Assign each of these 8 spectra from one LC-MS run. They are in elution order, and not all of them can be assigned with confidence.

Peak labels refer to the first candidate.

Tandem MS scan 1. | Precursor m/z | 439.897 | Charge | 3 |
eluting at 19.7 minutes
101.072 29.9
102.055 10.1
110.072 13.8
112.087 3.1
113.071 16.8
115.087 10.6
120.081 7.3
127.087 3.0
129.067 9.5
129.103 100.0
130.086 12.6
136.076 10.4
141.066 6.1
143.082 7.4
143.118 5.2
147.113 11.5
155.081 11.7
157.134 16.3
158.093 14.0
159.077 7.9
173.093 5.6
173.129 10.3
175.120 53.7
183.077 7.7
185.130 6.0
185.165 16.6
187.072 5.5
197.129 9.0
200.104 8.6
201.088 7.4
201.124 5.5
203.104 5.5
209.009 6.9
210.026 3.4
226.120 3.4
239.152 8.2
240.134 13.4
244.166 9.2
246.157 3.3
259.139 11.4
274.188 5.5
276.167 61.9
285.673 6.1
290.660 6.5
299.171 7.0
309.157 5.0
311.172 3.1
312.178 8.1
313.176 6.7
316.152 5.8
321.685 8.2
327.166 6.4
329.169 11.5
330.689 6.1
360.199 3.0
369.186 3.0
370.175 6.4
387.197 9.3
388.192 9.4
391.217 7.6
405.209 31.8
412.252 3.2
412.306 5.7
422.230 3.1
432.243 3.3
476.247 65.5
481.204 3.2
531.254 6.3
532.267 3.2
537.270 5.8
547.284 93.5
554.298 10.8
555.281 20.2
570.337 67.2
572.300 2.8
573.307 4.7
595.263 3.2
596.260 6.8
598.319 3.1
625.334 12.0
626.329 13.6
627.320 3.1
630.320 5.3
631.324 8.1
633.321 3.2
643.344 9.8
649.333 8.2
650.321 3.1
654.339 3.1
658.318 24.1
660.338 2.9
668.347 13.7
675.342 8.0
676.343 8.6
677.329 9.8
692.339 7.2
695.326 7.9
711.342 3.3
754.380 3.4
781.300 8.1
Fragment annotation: nothing assigned
Putative peptide: unidentified

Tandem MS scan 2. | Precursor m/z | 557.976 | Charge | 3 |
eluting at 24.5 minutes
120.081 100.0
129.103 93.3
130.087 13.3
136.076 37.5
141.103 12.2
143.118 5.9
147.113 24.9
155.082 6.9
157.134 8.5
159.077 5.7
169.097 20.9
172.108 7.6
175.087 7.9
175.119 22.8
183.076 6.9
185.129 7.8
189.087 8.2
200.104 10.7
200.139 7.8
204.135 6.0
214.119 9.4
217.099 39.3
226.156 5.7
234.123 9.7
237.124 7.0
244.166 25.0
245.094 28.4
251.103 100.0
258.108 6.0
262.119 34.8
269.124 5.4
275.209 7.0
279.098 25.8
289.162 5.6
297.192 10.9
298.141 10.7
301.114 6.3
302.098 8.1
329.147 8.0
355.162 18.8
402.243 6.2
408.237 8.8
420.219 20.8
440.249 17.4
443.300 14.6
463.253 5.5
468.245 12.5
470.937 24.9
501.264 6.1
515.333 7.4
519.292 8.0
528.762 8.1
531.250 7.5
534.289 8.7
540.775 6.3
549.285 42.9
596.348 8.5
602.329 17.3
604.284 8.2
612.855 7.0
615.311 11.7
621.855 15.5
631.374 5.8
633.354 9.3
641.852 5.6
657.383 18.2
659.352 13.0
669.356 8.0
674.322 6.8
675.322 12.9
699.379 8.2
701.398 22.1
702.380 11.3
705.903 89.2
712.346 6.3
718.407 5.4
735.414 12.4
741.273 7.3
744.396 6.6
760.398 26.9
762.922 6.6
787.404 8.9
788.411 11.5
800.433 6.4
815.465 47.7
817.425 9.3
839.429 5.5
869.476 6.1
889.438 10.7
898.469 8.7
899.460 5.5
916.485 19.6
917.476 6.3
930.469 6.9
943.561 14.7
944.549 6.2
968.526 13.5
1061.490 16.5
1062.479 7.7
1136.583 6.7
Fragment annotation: nothing assigned
Putative peptide: no reliable match

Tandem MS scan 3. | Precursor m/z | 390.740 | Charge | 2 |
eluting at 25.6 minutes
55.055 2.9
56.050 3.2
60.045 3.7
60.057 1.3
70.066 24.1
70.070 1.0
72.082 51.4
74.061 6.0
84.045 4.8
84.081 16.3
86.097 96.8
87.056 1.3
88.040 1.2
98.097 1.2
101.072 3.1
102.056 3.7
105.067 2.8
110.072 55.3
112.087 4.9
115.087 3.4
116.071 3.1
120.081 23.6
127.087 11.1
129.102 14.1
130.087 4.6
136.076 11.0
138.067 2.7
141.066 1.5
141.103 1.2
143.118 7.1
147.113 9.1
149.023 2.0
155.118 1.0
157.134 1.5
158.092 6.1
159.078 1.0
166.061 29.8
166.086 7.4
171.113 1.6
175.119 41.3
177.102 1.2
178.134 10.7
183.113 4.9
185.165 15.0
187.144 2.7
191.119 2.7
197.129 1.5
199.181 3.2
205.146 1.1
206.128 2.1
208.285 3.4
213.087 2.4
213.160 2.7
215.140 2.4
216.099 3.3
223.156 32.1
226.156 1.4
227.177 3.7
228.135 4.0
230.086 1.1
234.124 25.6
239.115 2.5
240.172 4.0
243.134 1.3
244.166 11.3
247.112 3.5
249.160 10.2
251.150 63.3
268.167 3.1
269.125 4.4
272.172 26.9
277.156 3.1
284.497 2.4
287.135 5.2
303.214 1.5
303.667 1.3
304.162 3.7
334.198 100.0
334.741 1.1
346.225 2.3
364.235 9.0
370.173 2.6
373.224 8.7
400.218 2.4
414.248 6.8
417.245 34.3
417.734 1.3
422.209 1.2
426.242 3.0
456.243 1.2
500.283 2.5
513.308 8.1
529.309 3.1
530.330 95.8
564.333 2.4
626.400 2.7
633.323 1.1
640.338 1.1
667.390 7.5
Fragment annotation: nothing assigned
Putative peptide: unknown

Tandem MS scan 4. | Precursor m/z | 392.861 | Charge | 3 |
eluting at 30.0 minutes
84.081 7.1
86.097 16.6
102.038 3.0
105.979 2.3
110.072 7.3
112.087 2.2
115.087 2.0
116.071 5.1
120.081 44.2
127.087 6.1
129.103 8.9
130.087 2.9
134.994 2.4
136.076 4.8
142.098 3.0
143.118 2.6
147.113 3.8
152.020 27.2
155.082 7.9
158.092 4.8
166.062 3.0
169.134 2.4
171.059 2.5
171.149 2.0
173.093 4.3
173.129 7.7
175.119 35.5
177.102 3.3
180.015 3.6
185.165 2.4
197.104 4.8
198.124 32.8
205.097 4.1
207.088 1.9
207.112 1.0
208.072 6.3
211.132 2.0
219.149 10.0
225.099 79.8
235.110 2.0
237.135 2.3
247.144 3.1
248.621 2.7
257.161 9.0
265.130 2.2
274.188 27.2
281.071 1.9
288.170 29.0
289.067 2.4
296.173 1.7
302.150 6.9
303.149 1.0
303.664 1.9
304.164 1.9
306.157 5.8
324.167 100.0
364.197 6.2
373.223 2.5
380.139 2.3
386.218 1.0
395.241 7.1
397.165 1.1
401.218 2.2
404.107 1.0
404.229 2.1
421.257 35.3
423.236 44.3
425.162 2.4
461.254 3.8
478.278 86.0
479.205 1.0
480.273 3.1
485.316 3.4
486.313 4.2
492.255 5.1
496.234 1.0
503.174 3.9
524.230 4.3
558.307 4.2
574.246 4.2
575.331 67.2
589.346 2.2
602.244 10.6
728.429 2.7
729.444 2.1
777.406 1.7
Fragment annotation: nothing assigned
Putative peptide: unassigned

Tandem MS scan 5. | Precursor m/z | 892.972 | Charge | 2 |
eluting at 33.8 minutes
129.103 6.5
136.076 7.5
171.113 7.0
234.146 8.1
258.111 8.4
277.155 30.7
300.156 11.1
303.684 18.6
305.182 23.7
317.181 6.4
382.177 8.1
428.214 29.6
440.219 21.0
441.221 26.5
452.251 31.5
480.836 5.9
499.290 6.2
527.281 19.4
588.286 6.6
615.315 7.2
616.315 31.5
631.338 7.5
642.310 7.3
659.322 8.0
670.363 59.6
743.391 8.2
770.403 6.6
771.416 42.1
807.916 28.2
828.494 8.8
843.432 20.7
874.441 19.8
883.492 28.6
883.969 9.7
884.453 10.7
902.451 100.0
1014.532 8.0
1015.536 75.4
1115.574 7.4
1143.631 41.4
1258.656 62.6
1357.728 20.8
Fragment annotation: y8 902.451, y11 1258.656, y12 1357.728, y14++ 743.391, y15++ 807.916, y16++ 843.432, b2 171.113, b3 300.156, b5 428.214, b6 527.281, b9 883.492, y12-H2O++ 670.363, parent-H2O++ 883.969, parent-NH3++ 884.453
Putative peptide: VAEAGVVTRAELDAIDR [low, 45%]; alternatively none of these [low, 55%]

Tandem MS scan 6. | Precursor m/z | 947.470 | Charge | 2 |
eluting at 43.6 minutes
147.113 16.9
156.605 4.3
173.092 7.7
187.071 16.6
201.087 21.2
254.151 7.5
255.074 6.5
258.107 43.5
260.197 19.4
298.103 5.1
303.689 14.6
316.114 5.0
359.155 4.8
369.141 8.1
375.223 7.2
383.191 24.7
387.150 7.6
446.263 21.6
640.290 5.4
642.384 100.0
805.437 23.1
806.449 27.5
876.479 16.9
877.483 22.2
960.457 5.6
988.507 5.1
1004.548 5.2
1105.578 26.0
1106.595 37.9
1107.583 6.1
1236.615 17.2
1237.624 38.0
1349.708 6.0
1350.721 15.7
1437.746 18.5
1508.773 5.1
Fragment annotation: nothing assigned
Putative peptide: unknown

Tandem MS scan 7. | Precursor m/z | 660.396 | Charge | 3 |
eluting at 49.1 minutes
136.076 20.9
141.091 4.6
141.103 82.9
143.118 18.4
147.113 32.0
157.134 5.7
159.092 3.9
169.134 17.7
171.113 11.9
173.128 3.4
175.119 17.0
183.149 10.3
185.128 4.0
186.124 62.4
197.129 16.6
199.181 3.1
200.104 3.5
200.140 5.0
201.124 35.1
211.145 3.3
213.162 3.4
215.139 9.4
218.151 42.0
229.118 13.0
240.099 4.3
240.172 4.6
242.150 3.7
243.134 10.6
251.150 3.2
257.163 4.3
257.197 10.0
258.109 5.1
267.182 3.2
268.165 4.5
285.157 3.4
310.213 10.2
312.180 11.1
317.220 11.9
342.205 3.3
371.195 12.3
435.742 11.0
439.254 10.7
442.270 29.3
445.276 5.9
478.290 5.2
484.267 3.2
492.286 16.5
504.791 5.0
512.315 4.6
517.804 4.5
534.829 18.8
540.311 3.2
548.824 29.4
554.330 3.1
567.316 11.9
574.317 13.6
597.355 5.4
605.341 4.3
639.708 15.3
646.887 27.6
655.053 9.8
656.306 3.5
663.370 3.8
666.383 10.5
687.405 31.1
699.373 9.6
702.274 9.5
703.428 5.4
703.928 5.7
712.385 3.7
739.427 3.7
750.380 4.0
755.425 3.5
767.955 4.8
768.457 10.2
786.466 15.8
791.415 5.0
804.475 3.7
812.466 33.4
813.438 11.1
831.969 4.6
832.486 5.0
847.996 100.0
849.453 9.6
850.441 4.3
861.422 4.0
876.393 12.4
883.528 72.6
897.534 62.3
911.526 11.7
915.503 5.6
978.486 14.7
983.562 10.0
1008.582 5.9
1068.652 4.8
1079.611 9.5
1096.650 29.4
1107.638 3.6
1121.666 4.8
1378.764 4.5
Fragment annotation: nothing assigned
Putative peptide: no reliable match

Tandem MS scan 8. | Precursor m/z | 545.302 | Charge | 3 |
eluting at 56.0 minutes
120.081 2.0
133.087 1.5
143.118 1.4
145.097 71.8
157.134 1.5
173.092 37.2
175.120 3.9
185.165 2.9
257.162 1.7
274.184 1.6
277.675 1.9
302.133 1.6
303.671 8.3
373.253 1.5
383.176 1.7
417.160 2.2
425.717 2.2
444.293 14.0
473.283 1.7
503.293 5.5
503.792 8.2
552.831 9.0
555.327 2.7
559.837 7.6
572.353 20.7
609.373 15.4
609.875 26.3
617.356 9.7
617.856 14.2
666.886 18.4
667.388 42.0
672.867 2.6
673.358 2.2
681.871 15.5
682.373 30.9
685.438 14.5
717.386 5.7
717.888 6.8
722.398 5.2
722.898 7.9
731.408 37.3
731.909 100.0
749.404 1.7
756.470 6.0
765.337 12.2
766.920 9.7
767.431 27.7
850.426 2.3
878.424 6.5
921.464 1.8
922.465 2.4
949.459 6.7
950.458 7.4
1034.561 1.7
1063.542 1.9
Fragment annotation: nothing assigned
Putative peptide: not identified

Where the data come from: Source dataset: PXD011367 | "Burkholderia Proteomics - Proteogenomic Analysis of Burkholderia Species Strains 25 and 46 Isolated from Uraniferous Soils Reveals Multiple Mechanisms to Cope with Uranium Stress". The sample under study is from Burkholderia sp. H5.7(2011). Cell pellets lysed in SDS buffer with freeze-thaw and bead beating; SDS-PAGE lanes cut into four sections, in-gel trypsin digestion; nanoLC C18 60 min gradient, Q Exactive HF data-dependent MS/MS; three technical replicates. Recorded for this sample: strain: SRS-46; genome: SAMN08567954; material: cells; treatment: untreated (no uranium); dose: 0 µM uranium; time: 1 day; medium: 4 M medium with 0.04% yeast extract. Proteolysis: trypsin.